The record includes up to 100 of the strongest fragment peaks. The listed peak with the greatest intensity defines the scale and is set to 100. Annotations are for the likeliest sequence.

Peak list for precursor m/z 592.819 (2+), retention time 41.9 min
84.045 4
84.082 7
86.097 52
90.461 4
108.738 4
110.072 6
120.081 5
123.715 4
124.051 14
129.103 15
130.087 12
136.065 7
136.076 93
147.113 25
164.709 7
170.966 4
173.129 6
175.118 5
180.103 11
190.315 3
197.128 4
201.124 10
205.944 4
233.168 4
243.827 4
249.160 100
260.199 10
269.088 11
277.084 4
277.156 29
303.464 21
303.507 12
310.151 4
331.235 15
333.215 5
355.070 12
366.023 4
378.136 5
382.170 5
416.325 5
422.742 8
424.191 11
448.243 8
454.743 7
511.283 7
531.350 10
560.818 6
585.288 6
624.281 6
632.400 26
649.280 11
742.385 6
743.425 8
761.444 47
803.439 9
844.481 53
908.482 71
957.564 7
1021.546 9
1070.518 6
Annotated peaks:
- y1+ +K, 147.113
- y2+ +I, 260.199
- y3+ +A, 331.235
- y5+ +SL, 531.350
- y6+ +T, 632.400
- y7+ +E, 761.444
- y8+ +M(ox), 908.482
- y8++, 454.743
- y9++ +L, 511.283
- b2+ +YL, 277.156
- b3+ +M(ox), 424.191
- y1-H2O+, 129.103
- y1-NH3+, 130.087
- y7-H2O+, 743.425
- y8-CH4SO+, 844.481
- y8-CH4SO++, 422.742
- y9-CH4SO+, 957.564
- a2+, 249.160
- precursor-CH4SO++, 560.818
- internal SL-CO, 173.129
- internal SL, 201.124
- internal M(ox)E, 277.084
- internal M(ox)ET, 378.136
- imm. E-H2O, 84.045
- imm. K-NH3, 84.082
- imm. L/I, 86.097
- imm. Y, 136.076
Proposed sequence: YLM(ox)ETSLAIK
Conf.: 90%
Modified residues: oxidation on M3
Formula: C53H89N11O17S
Monoisotopic mass: 1183.6159 Da
Bonds covered: 8 of 9
Residues the ladder does not order: S6-L7

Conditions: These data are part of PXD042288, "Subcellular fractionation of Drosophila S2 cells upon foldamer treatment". The analysed material came from Drosophila melanogaster. Experimental condition: material: cultured cells; medium: Schneider's Drosophila medium; time: 48 h. Digestion enzyme: trypsin. These are HCD spectra acquired on Q Exactive HF.